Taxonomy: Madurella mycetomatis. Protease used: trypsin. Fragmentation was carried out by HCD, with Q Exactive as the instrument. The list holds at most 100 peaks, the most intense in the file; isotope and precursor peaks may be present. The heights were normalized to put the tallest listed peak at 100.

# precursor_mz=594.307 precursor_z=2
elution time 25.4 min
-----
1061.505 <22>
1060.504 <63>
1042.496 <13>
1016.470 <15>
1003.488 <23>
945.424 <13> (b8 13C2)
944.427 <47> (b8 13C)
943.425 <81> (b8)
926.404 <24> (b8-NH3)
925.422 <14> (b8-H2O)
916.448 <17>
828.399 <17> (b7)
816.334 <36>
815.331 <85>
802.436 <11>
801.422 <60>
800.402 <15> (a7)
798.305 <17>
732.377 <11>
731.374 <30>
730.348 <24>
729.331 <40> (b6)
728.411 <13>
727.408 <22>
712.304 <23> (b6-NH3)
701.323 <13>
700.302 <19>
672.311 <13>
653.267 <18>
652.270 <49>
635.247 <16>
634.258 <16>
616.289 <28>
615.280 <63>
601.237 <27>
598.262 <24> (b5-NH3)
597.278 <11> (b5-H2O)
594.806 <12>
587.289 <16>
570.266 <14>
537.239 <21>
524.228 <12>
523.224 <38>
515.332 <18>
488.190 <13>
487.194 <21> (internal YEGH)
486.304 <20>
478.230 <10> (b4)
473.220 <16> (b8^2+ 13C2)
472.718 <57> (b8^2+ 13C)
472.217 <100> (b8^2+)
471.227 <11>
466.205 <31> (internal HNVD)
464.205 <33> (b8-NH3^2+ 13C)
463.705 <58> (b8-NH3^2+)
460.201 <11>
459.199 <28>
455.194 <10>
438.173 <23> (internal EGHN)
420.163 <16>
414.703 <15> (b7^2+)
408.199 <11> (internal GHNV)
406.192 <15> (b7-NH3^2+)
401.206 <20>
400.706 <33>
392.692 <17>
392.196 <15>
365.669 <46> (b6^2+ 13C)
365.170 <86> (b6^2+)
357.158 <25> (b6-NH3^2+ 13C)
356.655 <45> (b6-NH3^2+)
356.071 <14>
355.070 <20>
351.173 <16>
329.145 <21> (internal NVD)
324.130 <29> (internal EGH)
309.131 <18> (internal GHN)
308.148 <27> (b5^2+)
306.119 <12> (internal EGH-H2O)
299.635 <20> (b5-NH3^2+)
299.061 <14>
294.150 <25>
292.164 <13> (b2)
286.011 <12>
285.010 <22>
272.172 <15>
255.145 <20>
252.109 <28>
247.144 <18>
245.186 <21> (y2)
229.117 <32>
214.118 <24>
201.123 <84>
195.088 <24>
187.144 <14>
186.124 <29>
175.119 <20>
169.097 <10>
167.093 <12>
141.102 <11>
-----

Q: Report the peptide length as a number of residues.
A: Residues: 10.

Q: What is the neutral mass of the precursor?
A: 1186.599 Da = 2 × (m/z − 1.00728).

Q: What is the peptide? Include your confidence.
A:
- KYEGHNVDIL	99%

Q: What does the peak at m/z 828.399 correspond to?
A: m/z 828.399 is labelled b7, which refers to the first 7 residues (KYEGHNV), charge 1+.

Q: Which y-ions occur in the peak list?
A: y2.